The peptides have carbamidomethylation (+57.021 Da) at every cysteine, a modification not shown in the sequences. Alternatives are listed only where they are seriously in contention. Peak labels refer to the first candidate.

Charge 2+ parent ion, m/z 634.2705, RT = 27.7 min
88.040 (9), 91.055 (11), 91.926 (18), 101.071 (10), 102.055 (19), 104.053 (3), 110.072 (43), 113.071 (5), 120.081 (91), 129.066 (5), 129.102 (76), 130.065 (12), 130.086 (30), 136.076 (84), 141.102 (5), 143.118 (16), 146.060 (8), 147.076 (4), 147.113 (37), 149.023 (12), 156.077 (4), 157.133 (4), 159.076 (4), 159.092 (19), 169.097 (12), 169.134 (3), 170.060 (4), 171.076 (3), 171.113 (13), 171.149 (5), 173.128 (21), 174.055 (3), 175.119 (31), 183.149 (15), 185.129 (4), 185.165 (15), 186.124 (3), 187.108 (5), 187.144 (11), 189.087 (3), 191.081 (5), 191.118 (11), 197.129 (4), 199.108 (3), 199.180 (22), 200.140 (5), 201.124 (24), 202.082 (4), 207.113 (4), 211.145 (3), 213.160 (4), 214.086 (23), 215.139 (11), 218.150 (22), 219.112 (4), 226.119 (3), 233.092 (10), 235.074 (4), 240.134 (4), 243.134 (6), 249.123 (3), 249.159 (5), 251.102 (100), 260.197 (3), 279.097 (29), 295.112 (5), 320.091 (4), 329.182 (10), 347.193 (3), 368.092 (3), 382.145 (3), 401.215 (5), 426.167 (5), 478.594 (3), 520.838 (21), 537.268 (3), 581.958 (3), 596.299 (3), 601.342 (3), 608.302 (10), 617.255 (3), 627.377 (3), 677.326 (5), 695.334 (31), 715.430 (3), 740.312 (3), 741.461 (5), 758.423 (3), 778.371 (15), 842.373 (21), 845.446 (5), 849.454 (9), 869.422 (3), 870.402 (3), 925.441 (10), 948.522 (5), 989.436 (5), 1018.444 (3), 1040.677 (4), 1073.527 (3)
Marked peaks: a1+ (88.040), imm E (102.055), imm M (104.053), imm F (120.081), y1-H2O+ (129.102), y1-NH3+ (130.086), imm Y (136.076), y1+ (147.113), int SA (159.076), imm W (159.092), y2-H2O+ (200.140), y2-NH3+ (201.124), y2+ (218.150), int M(+15.99)S (235.074), a2+ (251.102), b2+ (279.097), int FM(+15.99) (295.112), y3-H2O+ (329.182), y3+ (347.193), int FM(+15.99)S (382.145), b3+ (426.167), y4+ (537.268), y5+ (608.302), y6-H2O+ (677.326), y6+ (695.334), y7-CH4SO+ (778.371), y7+ (842.373), y8-CH4SO+ (925.441), y8+ (989.436)
Hits:
  DYFM(+15.99)SAW(+3.99)EAK - fairly high
Mods: oxidation on M4 and oxidation to kynurenine on W7; Formula: C57H78N12O19S; Theoretical neutral mass: 1266.5227 Da; Precursor error: +3.0 ppm; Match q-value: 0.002; Protein: ATP-dependent Clp protease proteolytic subunit (clpP, L7VV32); Precursor neutral mass: 1266.526 Da; Residues the ladder does not order: D1-Y2

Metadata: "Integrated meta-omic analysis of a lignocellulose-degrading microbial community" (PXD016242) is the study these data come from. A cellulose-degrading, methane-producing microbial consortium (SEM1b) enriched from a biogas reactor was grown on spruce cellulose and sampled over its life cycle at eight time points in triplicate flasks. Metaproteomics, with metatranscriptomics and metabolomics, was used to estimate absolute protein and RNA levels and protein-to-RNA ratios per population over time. Sample conditions: organism: SEM1b microbial consortium (Ruminiclostridium thermocellum, Coprothermobacter proteolyticus, Methanothermobacter thermautotrophicus and others); material: cells from culture; medium: spruce cellulose medium; time: 13 h. For digestion, trypsin was used. The measurements used Q Exactive as the mass spectrometer and HCD for fragmentation.